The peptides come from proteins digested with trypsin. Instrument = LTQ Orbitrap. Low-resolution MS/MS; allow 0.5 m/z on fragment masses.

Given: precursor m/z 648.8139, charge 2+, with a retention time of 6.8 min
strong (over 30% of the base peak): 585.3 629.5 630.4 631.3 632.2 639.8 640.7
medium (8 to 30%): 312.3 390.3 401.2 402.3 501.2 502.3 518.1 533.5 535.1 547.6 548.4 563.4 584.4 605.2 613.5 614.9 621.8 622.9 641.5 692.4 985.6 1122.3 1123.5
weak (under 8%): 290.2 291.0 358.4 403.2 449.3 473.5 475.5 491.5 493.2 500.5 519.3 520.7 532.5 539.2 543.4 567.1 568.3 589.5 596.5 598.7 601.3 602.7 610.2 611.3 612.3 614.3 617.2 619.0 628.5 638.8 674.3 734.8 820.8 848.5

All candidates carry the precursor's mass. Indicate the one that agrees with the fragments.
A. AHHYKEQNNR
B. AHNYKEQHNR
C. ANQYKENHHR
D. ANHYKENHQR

C, i.e. ANQYKENHHR.

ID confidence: 98%
Assigned peaks: y2 (312.3), y4 (563.4), y5 (692.4), y9(2+) (613.5), b5 (605.2), b7 (848.5), b8 (985.6), b9 (1122.3), y5-H2O (674.3), parent-H2O(2+) (639.8), b9 iso1 (1123.5)